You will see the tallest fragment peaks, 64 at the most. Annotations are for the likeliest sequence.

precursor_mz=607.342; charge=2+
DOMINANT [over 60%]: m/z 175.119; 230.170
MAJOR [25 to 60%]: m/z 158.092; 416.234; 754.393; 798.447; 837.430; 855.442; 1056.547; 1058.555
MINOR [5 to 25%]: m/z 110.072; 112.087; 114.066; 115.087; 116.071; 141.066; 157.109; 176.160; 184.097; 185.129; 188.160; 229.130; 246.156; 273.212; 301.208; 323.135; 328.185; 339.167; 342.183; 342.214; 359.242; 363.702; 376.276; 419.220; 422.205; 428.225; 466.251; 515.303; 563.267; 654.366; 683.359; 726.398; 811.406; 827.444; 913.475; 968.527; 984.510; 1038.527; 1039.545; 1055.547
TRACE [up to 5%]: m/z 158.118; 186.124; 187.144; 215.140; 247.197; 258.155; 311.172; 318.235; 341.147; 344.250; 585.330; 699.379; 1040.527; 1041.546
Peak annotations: y1 +R = 175.12, y2 +A = 246.16, y3 +L = 359.24, y7 = 699.38, y8 +V = 798.45, y9 +D = 913.48, b1 +[TMT6plex]-A = 301.21, b2 +D = 416.23, b3 +V = 515.30, b5 +D[Dehydrated]A = 683.36, b6 +A = 754.39, b7 +T = 855.44, b8 +L = 968.53, y1-18 = 157.11, y1-17 = 158.09, y2-17 = 229.13, y3-17 = 342.21, y6-17 = 585.33, b7-18 = 837.43, a1 = 273.21, a6 = 726.40, a7 = 827.44, int LA = 185.13, int TL-28 = 187.14, int TL = 215.14, int VD[Dehydrated]AA = 339.17, int D[Dehydrated]AAT = 341.15, Imm-R-17 = 112.09, cleaved tag = 230.17
Hits:
1) [TMT6plex]-ADVD[Dehydrated]AATLAR, 0.90
Calculated mass: 1212.6665 Da | Cleavages seen: 8 of 9 | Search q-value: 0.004 | From protein: Desmin (Des, P31001) | Species: Mus musculus | Stretches of unproven order: D4-A5

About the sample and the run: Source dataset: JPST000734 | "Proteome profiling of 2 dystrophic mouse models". The sample analysed here came from Mus musculus. The sample: strain: C57BL/6 background; material: tibialis anterior muscle; health: mixed: healthy and Duchenne muscular dystrophy models; time: 80 weeks of age; multiplexed genotypes: wild type, mdx, mdx52 (3 mice each); fraction: IEF fraction 20. The proteins were cleaved with trypsin. Data were collected with HCD fragmentation on Q Exactive.